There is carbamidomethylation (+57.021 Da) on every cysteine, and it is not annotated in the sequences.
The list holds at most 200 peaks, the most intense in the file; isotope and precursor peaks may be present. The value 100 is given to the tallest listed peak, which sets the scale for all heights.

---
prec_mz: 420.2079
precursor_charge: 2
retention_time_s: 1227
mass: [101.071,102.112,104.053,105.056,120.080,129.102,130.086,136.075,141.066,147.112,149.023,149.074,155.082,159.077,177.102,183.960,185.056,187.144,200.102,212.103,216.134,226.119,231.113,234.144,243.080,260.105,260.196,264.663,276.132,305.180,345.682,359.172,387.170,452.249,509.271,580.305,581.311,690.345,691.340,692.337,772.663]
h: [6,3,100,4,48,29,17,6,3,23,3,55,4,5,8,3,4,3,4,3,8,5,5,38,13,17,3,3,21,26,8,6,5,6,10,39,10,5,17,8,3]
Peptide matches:
1. MQAGFASK 99%
Theoretical neutral mass: 838.4007 Da
Share of listed intensity explained: 78%
Bonds covered: 6 of 7
Measured neutral mass: 838.401 Da
Fragment annotation: [(104.053, "imm M"), (120.080, "imm F"), (580.305, "y6"), (234.144, "y2"), (129.102, "y1-H2O"), (305.180, "y3"), (147.112, "y1"), (276.132, "int(AGF)"), (130.086, "y1-NH3"), (691.340, "y7-NH3"), (260.105, "b2"), (243.080, "b2-NH3"), (509.271, "y5"), (581.311, "y6 isotope"), (692.337, "y7-NH3 isotope"), (216.134, "y2-H2O"), (345.682, "y7-H2O++"), (452.249, "y4"), (101.071, "imm Q"), (159.077, "int(AS)"), (105.056, "imm M isotope"), (200.102, "int(QA)"), (141.066, "int(AS-H2O)")]

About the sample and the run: Enzyme: trypsin. Acquisition details: instrument Q Exactive, fragmentation HCD.